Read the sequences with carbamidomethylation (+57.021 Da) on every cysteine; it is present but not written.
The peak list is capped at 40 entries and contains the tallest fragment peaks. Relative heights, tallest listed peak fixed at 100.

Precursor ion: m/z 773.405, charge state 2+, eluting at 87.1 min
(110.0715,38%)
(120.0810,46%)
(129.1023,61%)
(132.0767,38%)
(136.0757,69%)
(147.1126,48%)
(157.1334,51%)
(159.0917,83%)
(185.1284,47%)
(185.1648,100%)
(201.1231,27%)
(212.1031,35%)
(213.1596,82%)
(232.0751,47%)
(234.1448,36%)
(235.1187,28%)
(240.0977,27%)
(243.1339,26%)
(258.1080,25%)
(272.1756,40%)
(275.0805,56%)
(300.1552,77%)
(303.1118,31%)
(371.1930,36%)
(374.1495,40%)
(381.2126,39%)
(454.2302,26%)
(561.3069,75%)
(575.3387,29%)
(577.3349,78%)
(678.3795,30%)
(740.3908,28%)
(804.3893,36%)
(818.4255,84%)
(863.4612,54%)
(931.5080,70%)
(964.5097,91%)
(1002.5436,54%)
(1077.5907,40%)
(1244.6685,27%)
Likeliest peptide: LVWIETPTNPTM[Oxidation]K (fairly confident, 90%)
Modified residues: oxidation on M12
Molecular formula: C70H112N16O21S
Calculated mass: 1544.7909 Da
Matched intensity: 22%
Precursor neutral mass: 1544.795 Da
Stretches of unproven order: L1-V2, W3-T6, P7-M12
Ions assigned:
129.1023 → y1-H2O
147.1126 → y1
159.0917 → imm W
185.1648 → a2
213.1596 → b2
740.3908 → y7-CH4SO
804.3893 → y7
Probably co-isolated: VLEQLTGQTPVFSK (2+), giving y2 234.1448, y3 381.2126, y5 577.3349, y6 678.3795, y8 863.4612, y9 964.5097, y10 1077.5907

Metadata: Taxonomy: Dicentrarchus labrax. The sample: material: liver; time: 85 days of feeding. Peptides were generated by digestion with trypsin. Acquired on Q Exactive.